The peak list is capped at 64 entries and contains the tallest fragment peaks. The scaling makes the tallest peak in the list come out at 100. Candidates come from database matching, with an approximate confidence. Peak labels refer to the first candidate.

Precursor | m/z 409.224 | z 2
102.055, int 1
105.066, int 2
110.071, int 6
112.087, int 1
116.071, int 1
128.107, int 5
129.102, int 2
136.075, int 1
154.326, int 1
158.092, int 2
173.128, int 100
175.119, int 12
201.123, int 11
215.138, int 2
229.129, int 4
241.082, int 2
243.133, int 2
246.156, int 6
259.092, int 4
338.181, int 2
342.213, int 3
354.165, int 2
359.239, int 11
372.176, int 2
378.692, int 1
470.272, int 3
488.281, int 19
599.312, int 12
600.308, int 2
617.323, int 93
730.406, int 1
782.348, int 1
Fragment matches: 175.119 is y1; 246.156 is y2; 359.239 is y3; 488.281 is y4; 617.323 is y5; 730.406 is y6; 201.123 is b2; 158.092 is y1-NH3; 229.129 is y2-NH3; 342.213 is y3-NH3; 470.272 is y4-H2O; 599.312 is y5-H2O; 173.128 is a2; 215.138 is internal IE-CO; 241.082 is internal EE-H2O; 243.133 is internal IE; 259.092 is internal EE; 354.165 is internal IEE-H2O; 372.176 is internal IEE; 102.055 is imm(E); 112.087 is imm(R-NH3)
Plausible peptides:
1. SIEELAR (99%)
Molecular formula: C34H60N10O13
Share of listed intensity explained: 92%
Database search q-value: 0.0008
Protein match: Vacuolar protein sorting-associated protein 37A (VPS37A, Q8NEZ2)
Residues: 275-281
Organism: Homo sapiens

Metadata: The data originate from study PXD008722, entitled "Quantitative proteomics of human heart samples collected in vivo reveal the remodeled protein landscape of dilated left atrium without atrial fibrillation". Sample from Homo sapiens. Sample conditions: material: right atrium biopsy; clinical group: mitral valve regurgitation; fraction: 3. The proteins were cleaved with trypsin. Instrument and fragmentation method: Q Exactive, HCD.